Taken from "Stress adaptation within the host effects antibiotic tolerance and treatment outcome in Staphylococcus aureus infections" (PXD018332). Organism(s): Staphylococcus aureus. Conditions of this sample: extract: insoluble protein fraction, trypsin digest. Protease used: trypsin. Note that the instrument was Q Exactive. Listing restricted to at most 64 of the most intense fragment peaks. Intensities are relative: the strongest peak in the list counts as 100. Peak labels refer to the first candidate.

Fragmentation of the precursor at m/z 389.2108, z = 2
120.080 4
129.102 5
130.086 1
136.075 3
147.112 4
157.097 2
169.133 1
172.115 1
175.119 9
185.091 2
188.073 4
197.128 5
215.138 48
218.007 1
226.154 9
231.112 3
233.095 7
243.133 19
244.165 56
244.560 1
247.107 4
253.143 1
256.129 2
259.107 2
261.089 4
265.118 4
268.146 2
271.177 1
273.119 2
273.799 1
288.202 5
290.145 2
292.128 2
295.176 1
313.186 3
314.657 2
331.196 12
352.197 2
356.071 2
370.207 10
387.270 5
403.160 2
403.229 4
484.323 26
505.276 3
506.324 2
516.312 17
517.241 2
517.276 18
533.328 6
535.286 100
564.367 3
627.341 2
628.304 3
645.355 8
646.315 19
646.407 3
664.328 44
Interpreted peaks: 147.11 (y1 +K), 244.17 (y2 +P), 331.20 (y3 +S), 535.29 (y5 +FG), 268.15 (y5(2+)), 664.33 (y6 +E), 243.13 (b2 +LE), 129.10 (y1-H2O), 130.09 (y1-NH3), 226.15 (y2-H2O), 313.19 (y3-H2O), 370.21 (y4-H2O), 517.28 (y5-H2O), 646.32 (y6-H2O), 215.14 (a2), 157.10 (internal SP-CO), 185.09 (internal SP), 292.13 (internal FGS), 120.08 (Imm-F)
Proposed sequence: LEFGSPK
Probability correct: 0.99
Modified residues: none
Calculated monoisotopic mass: 776.4069 Da
Mass error: +0.2 ppm
Backbone bonds with an ion: 5 of 6
Protein match: Putative universal stress protein SAV1710 (SAV1710, Q99TF3)
Location: 87-93
Order not fixed by the main ion series: F3-G4